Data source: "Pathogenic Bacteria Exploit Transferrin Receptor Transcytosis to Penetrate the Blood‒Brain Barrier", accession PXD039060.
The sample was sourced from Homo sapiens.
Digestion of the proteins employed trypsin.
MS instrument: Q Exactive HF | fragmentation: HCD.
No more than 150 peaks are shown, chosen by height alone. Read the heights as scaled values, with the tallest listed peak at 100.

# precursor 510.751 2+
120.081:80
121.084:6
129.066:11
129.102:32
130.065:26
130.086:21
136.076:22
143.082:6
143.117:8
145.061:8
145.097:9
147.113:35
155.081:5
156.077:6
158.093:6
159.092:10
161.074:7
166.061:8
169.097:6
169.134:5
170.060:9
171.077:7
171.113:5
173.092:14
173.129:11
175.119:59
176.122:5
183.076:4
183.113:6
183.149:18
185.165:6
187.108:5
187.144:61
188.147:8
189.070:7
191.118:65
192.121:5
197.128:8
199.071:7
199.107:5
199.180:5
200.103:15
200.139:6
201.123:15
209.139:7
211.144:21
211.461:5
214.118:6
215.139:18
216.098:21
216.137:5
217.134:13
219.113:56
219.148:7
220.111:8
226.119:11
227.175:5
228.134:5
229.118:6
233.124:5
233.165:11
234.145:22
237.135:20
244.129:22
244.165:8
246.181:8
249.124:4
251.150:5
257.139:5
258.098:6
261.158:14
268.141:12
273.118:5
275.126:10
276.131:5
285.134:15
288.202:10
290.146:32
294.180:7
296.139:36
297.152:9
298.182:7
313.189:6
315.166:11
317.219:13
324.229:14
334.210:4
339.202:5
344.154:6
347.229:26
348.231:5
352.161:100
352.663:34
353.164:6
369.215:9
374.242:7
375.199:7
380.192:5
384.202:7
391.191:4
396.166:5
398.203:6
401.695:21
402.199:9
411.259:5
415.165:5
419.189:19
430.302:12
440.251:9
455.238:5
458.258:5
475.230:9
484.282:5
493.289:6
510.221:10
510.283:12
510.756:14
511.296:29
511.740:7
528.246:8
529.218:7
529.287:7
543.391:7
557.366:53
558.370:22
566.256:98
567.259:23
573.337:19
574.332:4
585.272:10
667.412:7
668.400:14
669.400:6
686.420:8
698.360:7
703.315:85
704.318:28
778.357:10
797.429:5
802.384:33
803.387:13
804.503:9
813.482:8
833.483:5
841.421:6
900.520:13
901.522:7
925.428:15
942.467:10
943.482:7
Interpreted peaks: 352.161 = y5^2; 566.256 = y4; 703.315 = y5; 120.081 = imm. F; 191.118 = a2; 175.119 = y1; 219.113 = b2; 352.663 = y5^2 M+1; 802.384 = y6; 290.146 = y2; 704.318 = y5 M+1; 567.259 = y4 M+1; 401.695 = y6^2; 419.189 = y3; 803.387 = y6 M+1; 402.199 = y6^2 M+1; 475.230 = y7^2; 384.202 = int. FVH; 121.084 = imm. F M+1; 353.164 = y5^2 M+2; 158.093 = y1-NH3; 192.121 = a2 M+1; 455.238 = b4; 273.118 = y2-NH3; 176.122 = y1 M+1
Ranking:
* AFVHFEDR | confident, 99%
Modified residues: none
Theoretical neutral mass: 1019.4825 Da
Intensity explained: 37%
From protein: Heterogeneous nuclear ribonucleoprotein R (HNRNPR, O43390)
Precursor neutral mass: 1019.487 Da
Termini: one end was not made by the enzyme
Residues whose order the peaks leave open: none